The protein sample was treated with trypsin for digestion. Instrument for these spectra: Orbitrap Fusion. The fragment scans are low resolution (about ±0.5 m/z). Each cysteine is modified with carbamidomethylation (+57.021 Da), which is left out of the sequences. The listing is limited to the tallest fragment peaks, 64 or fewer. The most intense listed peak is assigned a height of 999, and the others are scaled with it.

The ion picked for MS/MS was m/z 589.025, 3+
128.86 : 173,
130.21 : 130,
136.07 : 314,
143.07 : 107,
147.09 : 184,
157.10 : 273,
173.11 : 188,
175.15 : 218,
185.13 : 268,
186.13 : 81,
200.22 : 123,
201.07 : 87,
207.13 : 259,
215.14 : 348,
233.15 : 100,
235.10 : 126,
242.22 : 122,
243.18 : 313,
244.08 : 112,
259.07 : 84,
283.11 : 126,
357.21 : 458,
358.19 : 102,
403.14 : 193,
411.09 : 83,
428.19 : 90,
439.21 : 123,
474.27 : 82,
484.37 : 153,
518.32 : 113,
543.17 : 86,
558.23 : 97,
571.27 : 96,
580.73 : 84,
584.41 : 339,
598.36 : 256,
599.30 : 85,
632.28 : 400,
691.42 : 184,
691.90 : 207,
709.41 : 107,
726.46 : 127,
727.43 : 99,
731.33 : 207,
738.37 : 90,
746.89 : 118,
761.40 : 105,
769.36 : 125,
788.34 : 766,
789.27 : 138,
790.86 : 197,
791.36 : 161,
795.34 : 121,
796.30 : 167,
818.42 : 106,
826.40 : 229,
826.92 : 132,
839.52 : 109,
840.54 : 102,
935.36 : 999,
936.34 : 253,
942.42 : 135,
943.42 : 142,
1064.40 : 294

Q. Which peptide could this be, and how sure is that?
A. {"LAAQGELDKIQLKPLK": "99%"}

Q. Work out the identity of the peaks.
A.
y1 147.09
y3 357.21
y6 726.46
y7 839.52
y8++ 484.37
y12++ 691.90
y14++ 790.86
y15++ 826.40
b2 185.13
b11++ 584.41
y2-H2O 242.22
y6-NH3 709.41
a2 157.10
y4++ or y2-NH3 243.18
y5 or y10++ 598.36
b12-H2O++ or b12-NH3++ 632.28
y3 isotope 358.19

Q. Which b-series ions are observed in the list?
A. b2 and b11.